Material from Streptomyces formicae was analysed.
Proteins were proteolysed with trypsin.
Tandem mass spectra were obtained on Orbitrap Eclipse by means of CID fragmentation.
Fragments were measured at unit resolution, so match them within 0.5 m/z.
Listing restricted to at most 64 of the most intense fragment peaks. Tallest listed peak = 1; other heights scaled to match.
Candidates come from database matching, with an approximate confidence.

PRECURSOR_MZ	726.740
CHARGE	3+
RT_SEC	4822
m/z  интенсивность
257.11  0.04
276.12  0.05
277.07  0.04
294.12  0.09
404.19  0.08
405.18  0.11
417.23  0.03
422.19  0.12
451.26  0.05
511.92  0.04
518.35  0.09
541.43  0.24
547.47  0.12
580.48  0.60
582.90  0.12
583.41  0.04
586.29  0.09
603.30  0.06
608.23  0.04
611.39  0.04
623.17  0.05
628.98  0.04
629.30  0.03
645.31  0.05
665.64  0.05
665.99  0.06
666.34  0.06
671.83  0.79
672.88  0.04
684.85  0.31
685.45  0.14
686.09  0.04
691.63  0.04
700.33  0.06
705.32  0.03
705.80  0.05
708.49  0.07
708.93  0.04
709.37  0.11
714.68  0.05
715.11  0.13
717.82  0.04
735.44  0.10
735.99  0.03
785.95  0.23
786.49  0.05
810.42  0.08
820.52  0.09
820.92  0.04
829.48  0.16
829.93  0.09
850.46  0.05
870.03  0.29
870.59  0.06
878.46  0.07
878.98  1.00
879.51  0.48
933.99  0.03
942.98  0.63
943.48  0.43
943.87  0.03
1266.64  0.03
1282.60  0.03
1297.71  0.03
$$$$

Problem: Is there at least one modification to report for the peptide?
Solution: Yes, a TMTpro tag on the N-terminus and a TMTpro tag on K2.

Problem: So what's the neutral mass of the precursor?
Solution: The neutral mass is 2177.198 Da, from (m/z − 1.00728) × 3.

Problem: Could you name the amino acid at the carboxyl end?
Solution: Phenylalanine, written F.

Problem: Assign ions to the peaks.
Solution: 294.12 y(2) +QF, 422.19 y(3) +Q, 608.23 y(5) +SV, 709.37 y(6) +T, 810.42 y(7) +T, 511.92 b(4)++, 547.47 b(5)++ +A, 582.90 b(6)++ +A, 611.39 b(7)++ +G, 684.85 b(8)++ +F, 735.44 b(9)++ +T, 785.95 b(10)++ +T, 829.48 b(11)++ +S, 878.98 b(12)++ +V, 942.98 b(13)++ +Q, 276.12 y(2)-H2O, 404.19 y(3)-H2O, 405.18 y(3)-NH3, 820.52 b(11)-H2O++, 870.03 b(12)-H2O++

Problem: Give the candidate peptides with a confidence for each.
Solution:
  [+304.2071]-GK[+304.2071]LDAAGFTTSVQQF (0.99)

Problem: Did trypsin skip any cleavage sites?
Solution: Yes, 1: after K2.

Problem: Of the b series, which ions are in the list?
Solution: b4, b5, b6, b7, b8, b9, b10, b11, b12 and b13.